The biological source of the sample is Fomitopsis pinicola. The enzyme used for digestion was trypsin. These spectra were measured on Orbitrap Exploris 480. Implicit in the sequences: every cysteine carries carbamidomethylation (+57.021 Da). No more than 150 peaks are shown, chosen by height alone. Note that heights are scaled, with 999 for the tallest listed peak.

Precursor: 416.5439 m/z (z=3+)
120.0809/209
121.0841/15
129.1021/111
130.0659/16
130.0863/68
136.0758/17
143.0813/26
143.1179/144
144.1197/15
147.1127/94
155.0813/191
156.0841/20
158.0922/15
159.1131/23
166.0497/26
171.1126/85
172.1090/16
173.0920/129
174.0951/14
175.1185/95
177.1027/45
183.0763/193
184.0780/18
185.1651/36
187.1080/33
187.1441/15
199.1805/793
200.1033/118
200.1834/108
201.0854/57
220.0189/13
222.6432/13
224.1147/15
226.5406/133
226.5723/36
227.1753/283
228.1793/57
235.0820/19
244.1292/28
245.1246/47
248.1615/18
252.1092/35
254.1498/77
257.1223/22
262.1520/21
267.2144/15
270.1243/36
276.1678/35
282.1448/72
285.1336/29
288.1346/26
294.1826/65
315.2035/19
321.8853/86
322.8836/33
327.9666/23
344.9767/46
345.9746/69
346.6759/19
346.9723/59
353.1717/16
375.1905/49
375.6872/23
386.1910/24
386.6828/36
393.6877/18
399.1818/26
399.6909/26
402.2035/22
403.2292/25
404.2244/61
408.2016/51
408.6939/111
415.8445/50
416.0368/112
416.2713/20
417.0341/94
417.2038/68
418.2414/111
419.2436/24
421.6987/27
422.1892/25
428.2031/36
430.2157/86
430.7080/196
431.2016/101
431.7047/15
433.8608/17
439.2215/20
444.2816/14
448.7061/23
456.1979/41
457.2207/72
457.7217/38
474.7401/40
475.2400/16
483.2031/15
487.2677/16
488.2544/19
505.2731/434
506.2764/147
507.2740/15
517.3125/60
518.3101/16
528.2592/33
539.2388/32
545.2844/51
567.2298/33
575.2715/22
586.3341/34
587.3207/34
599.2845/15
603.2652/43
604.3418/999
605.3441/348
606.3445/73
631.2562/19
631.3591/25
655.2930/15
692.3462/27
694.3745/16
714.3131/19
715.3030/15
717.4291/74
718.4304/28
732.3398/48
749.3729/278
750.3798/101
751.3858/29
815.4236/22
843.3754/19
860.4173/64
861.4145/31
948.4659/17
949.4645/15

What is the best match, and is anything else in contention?
EAVAQGFNHFK
Confidence in the match: firm, 99%

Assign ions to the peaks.
147.11 = y1 +K | 294.18 = y2 +F | 545.28 = y4 +NH | 692.35 = y5 +F | 346.68 = y5++ | 749.37 = y6 +G | 375.19 = y6++ | 439.22 = y7++ +Q | 948.47 = y8 +A | 474.74 = y8++ | 201.09 = b2 +EA | 129.10 = y1-H2O | 130.09 = y1-NH3 | 528.26 = y4-NH3 | 732.34 = y6-NH3 | 860.42 = y7-NH3 | 430.71 = y7-NH3++ | 183.08 = b2-H2O | 282.14 = b3-H2O | 539.24 = b6-NH3 | 173.09 = a2 | 257.12 = int AQG | 456.20 = int GFNH | 120.08 = F immonium | 121.08 = F immonium isotope | 174.10 = a2 isotope | 184.08 = b2-H2O isotope | 475.24 = y8++ isotope | 750.38 = y6 isotope | 751.39 = y6 2nd isotope | 861.41 = y7-NH3 isotope | 949.46 = y8 isotope

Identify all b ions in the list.
b2.

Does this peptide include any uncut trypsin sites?
No site was missed.

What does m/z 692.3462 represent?
The m/z 692.3462 peak is y5, meaning the last 5 residues (FNHFK), charge 1+.

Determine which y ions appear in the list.
y1, y2, y4, y5, y6, y7 and y8.